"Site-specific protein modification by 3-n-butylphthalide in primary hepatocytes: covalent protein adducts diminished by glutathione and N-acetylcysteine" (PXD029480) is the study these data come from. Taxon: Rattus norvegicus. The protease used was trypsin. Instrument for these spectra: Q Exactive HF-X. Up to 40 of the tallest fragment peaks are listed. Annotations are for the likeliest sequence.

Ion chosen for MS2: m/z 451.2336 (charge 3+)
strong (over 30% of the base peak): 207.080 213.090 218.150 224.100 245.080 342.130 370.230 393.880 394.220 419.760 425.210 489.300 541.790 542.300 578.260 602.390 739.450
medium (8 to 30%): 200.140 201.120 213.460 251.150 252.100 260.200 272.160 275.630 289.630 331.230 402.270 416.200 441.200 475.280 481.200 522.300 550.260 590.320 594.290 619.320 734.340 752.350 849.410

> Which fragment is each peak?
200.140 -> y2-H2O | 201.120 -> y2-NH3 | 218.150 -> y2 | 251.150 -> internal-HL | 252.100 -> b3-H2O | 272.160 -> internal-LSA | 331.230 -> y3 | 342.130 -> internal-PDE | 370.230 -> y7++ | 393.880 -> y11+++ | 402.270 -> y4 | 419.760 -> y8++ | 441.200 -> internal-PDEV | 475.280 -> y9-H2O++ | 481.200 -> internal-DEVH | 489.300 -> y5 | 541.790 -> y10++ | 590.320 -> y11++ | 594.290 -> b12-H2O++ | 602.390 -> y6 | 739.450 -> y7

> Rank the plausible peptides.
DGPDEVHLSAIAK
Conf.: confident, 99%